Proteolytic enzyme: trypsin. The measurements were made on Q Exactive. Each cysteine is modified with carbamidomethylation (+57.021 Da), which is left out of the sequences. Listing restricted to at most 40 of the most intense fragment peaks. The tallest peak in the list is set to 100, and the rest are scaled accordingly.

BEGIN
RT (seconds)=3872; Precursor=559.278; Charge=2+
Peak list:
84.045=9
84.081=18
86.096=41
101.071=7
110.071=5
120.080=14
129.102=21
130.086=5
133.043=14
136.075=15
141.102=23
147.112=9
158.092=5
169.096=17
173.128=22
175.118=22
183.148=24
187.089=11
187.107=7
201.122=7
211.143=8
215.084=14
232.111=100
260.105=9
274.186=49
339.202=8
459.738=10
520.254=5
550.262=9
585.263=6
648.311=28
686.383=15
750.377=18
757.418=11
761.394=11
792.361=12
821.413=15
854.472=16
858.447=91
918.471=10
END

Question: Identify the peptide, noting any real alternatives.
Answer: {"CVPIQMDVR": "confident"}

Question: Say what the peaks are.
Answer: 84.045 imm(Q-NH3) | 86.096 imm(L/I) | 101.071 imm(Q) | 133.043 a1 | 158.092 y1-NH3 | 175.118 y1 | 183.148 int. PI-CO | 211.143 int. PI | 232.111 a2 | 260.105 b2 | 274.186 y2 | 339.202 int. PIQ | 520.254 y4 | 648.311 y5 | 761.394 y6 | 858.447 y7

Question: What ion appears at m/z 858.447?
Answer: Identity of m/z 858.447: y7 - the last 7 residues (PIQMDVR), charge 1+.

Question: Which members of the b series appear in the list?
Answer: b2.

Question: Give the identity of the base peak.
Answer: m/z 232.111 is due to a2, that is, the first 2 residues (CV), charge 1+, minus CO.